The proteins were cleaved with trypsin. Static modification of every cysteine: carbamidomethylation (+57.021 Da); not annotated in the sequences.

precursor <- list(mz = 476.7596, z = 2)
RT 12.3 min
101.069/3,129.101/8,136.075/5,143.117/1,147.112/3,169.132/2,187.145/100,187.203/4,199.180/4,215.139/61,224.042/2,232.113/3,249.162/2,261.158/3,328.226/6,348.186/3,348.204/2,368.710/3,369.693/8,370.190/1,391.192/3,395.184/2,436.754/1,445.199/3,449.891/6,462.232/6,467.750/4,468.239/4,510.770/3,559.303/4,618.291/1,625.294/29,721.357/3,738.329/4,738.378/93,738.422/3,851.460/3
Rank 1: TIIYNNSK (likely) / TLIYNSNK (unlikely)
Different peptides fit this precursor.
Marked peaks, taking the likeliest candidate:
101.069/3 <?>,129.101/8 <y1-18>,136.075/5 <imm(Y)>,143.117/1 <?>,147.112/3 <y1>,169.132/2 <?>,187.145/100 <a2>,187.203/4 <?>,199.180/4 <?>,215.139/61 <b2>,224.042/2 <?>,232.113/3 <?>,249.162/2 <?>,261.158/3 <?>,328.226/6 <b3>,348.186/3 <y3>,348.204/2 <?>,368.710/3 <?>,369.693/8 <y6^2+>,370.190/1 <?>,391.192/3 <?>,395.184/2 <?>,436.754/1 <?>,445.199/3 <y4-17>,449.891/6 <?>,462.232/6 <y4>,467.750/4 <prec-18^2+>,468.239/4 <prec-17^2+>,510.770/3 <?>,559.303/4 <?>,618.291/1 <?>,625.294/29 <y5>,721.357/3 <y6-17>,738.329/4 <?>,738.378/93 <y6>,738.422/3 <?>,851.460/3 <y7>